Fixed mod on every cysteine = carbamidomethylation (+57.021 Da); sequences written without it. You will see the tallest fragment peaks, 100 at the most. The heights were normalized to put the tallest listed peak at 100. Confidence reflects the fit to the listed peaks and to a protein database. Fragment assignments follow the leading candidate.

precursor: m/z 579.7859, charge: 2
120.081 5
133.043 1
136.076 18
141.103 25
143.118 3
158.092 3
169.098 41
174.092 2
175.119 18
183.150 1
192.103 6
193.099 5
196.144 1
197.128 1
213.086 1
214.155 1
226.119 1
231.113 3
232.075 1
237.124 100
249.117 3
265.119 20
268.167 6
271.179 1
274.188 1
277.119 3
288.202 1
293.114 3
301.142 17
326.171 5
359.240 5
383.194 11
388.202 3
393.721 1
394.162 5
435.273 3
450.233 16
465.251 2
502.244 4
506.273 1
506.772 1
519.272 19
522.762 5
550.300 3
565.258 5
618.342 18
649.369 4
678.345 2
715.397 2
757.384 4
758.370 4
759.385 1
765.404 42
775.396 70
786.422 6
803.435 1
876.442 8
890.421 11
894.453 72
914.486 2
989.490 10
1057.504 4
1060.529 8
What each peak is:
237.124  a2
894.453  y7
765.404  y6
265.119  b2
519.272  y4
136.076  immonium Y
618.342  y5
175.119  y1
876.442  y7-18
120.081  immonium F
394.162  b3
359.240  y3
502.244  y4-17
158.092  y1-17
277.119  int EF
293.114  int YE
232.075  int CA
133.043  immonium C(cam)
288.202  y2
271.179  y2-17
Match: TYEFVCALR
Estimated probability: 0.99
Modifications: only the fixed ones | Explained intensity: 53% | Backbone bonds with an ion: 7 of 8 | Source protein: GMP synthase [glutamine-hydrolyzing] (guaA, Q577H0) | Species: Brucella abortus | Measured neutral mass: 1157.557 Da | Residues whose order the peaks leave open: T1-Y2

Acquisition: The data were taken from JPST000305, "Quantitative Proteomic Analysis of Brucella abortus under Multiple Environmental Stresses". The sample was prepared from Brucella abortus. Conditions of this sample: strain: 104-M; material: cells. The digest was prepared with trypsin. The peptides were measured on Q Exactive.